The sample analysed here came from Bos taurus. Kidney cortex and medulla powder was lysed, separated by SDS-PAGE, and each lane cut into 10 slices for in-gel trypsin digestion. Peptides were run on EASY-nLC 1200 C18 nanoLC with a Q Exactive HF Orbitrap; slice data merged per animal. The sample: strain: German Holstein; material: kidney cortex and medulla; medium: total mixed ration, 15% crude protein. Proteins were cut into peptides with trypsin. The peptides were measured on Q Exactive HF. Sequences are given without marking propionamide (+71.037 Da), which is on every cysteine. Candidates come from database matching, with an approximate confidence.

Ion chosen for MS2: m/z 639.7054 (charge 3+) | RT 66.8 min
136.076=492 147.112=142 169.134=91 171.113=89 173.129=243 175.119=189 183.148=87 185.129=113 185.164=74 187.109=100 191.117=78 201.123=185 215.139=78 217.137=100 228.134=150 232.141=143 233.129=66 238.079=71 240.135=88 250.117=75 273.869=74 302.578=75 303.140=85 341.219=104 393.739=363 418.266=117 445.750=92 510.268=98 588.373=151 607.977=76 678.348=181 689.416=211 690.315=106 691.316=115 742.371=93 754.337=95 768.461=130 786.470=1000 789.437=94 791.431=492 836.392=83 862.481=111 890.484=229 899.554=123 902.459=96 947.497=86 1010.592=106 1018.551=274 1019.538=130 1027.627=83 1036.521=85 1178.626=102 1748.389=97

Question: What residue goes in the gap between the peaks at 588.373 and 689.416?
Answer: The two peaks differ by 101.043; this matches threonine (T), residue mass 101.048.

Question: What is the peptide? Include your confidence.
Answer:
1. SKLAYDIVQLPTGLTGIK (98%)

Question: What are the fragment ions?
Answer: y(1) (147.112), y(4) (418.266), y(6) (588.373), y(7) (689.416), y(8) (786.470), y(8)^2 (393.739), y(9) (899.554), y(10) (1027.627), b(6) (678.348), b(7) (791.431), b(8) (890.484), b(8)^2 (445.750), b(9) (1018.551), y(4)-17^2 (201.123), y(8)-18 (768.461), y(10)-17 (1010.592), int. GL (171.113), int. LA (185.129), int. LT (215.139), int. VQ (228.134), int. IVQ (341.219), imm(Y) (136.076)

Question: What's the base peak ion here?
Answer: m/z 786.470 is y(8): the last 8 residues (PTGLTGIK), charge 1+.

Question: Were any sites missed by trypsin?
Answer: Yes; the enzyme missed 1, after K2.